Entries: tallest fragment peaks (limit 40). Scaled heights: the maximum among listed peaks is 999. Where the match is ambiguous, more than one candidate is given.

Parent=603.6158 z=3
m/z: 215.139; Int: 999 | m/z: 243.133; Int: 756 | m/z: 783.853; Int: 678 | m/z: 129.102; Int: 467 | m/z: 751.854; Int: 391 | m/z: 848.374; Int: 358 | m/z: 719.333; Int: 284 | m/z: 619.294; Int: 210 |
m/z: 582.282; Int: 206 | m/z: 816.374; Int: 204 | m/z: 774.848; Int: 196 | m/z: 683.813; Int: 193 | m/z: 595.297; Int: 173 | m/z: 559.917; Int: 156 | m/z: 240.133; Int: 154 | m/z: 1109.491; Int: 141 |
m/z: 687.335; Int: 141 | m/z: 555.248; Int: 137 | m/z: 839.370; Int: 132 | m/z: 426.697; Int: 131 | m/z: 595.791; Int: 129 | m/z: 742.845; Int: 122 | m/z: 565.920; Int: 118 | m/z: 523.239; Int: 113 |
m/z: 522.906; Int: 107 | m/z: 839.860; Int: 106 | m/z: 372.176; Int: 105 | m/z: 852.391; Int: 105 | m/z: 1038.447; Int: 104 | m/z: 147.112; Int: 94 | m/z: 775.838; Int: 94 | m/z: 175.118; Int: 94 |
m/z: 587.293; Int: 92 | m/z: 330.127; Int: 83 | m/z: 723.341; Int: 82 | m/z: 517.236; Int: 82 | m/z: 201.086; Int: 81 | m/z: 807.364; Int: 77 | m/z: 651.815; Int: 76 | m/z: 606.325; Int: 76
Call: LEEAEKAADESERGM(ox)K [0.99]
PTMs: oxidation on M15 | Chemical formula: C72H121N21O31S | Theoretical neutral mass: 1807.8258 Da | Intensity explained: 86% | Order taken from the database: A8-D9, S11-M15
Ions assigned:
* 147.112 = y1
* 723.341 = y6
* 852.391 = y7
* 426.697 = y7^2+
* 1038.447 = y9
* 1109.491 = y10
* 555.248 = y10^2+
* 619.294 = y11^2+
* 683.813 = y12^2+
* 719.333 = y13^2+
* 783.853 = y14^2+
* 522.906 = y14^3+
* 848.374 = y15^2+
* 565.920 = y15^3+
* 243.133 = b2
* 372.176 = b3
* 129.102 = y1-H2O
* 587.293 = y11-CH4SO^2+
* 651.815 = y12-CH4SO^2+
* 687.335 = y13-CH4SO^2+
* 751.854 = y14-CH4SO^2+
* 774.848 = y14-H2O^2+
* 816.374 = y15-CH4SO^2+
* 839.370 = y15-H2O^2+
* 839.860 = y15-NH3^2+
* 215.139 = a2
* 582.282 = parent-CH4SO^3+
* 201.086 = internal EA
* 330.127 = internal EEA
* 523.239 = y14^3+ 13C

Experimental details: The sample analysed here came from Homo sapiens. Experimental condition: strain: HEK293; material: cell lysate; extract: GFP-Trap affinity pull-down. The sample was digested using trypsin. Mass spectrometer Q Exactive HF-X, fragmentation HCD.